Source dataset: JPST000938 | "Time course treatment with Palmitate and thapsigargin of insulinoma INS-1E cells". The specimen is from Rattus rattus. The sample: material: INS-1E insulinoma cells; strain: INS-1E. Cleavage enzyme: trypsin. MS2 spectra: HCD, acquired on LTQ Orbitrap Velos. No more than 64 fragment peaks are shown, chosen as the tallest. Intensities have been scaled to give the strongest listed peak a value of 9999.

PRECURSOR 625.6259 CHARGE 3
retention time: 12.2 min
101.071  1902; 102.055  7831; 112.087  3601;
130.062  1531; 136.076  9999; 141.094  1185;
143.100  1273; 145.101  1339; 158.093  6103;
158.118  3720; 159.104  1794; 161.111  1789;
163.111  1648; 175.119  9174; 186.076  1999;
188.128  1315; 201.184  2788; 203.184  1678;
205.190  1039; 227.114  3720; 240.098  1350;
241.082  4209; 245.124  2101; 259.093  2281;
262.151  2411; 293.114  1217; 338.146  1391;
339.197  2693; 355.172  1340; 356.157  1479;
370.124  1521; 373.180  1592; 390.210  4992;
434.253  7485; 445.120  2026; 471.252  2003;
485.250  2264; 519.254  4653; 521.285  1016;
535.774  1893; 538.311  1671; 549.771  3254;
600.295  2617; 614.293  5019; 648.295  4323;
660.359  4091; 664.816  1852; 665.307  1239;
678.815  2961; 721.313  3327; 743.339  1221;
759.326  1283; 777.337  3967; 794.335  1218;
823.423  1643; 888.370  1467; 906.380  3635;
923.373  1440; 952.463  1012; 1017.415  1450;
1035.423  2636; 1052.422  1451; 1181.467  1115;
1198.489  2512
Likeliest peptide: [iTRAQ8plex]-ESRYEEEEEQSR [secure]
Molecular formula: C69[13C]7H119N22[15N]O32 | Monoisotopic mass: 1873.8597 Da | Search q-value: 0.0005 | Source protein: FACT complex subunit (Supt16h, D4A4J0) | Protein positions: 1003-1014 | Neutral mass: 1873.856 Da | Order taken from the database: none
Peak assignments: 175.119 y1; 262.151 y2; 390.210 y3; 519.254 y4; 648.295 y5; 777.337 y6; 906.380 y7; 1035.423 y8; 1198.489 y9; 721.313 y11++; 434.253 b1; 521.285 b2; 339.197 b3++; 485.250 b5++; 549.771 b6++; 614.293 b7++; 678.815 b8++; 743.339 b9++; 158.093 y1-NH3; 245.124 y2-NH3; 373.180 y3-NH3; 759.326 y6-H2O; 888.370 y7-H2O; 1017.415 y8-H2O; 1181.467 y9-NH3; 660.359 b3-NH3; 823.423 b4-NH3; 952.463 b5-NH3; 241.082 EE-H2O internal; 259.093 EE internal; 293.114 YE internal; 101.071 Q immonium; 102.055 E immonium; 112.087 R-NH3 immonium; 136.076 Y immonium